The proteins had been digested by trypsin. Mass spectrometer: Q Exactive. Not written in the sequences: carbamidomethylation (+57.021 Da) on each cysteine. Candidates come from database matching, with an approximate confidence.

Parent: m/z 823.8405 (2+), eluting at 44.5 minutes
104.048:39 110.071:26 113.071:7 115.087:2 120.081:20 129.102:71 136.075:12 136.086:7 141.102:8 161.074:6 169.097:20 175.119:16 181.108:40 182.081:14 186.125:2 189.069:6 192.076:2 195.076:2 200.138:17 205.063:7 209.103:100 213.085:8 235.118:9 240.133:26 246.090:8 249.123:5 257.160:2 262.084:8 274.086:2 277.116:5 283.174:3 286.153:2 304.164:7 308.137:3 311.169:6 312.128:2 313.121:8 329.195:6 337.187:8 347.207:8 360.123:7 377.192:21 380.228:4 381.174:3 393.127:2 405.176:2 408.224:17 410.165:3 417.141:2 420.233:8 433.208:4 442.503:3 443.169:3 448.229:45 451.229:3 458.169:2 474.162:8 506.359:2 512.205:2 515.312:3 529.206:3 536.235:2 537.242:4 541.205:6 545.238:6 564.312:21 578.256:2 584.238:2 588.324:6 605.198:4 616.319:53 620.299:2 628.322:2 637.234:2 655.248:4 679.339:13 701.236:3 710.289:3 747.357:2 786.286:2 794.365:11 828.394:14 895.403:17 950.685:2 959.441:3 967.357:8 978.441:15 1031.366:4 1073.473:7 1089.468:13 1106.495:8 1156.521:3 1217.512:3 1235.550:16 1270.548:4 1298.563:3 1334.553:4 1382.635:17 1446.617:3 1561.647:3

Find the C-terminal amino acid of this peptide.
Y (tyrosine).

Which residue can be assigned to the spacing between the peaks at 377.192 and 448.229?
Spacing 71.037 -> alanine (A), residue mass 71.037.

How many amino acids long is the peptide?
A total of 17 residues.

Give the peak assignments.
| m/z | ion |
|---|---|
| 110.071 | immonium H |
| 136.075 | immonium Y |
| 181.108 | a2 |
| 182.081 | y1 |
| 209.103 | b2 |
| 240.133 | internal APA |
| 246.090 | internal MGG |
| 262.084 | internal GGM[Oxidation] |
| 311.169 | internal APAA |
| 313.121 | y2 |
| 337.187 | internal PAAP |
| 377.192 | b4 |
| 381.174 | internal PAPD |
| 393.127 | internal MGGM[Oxidation] |
| 408.224 | internal PAAPA |
| 420.233 | a5 |
| 448.229 | b5 |
| 458.169 | internal PDMGG |
| 537.242 | b12(2+) |
| 588.324 | a7 |
| 616.319 | b7 |
| 828.394 | b9 |
| 959.441 | b10 |
| 967.357 | y10-CH4SO |
| 1031.366 | y10 |
| 1073.473 | b12 |
| 1156.521 | b13-CH4SO |
| 1334.553 | b15 |

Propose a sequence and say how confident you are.
HAPAAPAPDMGGM[Oxidation]GGMY
Estimated confidence: 90%
Alternatives: HAPAAPAPDM[Oxidation]GGMGGMY (prob. 10%)
The site of the modification is ambiguous.

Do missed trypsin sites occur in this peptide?
Count: 0.

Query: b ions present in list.
b2, b4, b5, b7, b9, b10, b12 and b15.

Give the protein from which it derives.
Chaperonin GroEL (groEL, A0AA87TFM2, Treponema medium), residues 528 to 544.

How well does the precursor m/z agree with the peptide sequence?
Calc. m/z 823.8416, error -1.4 ppm.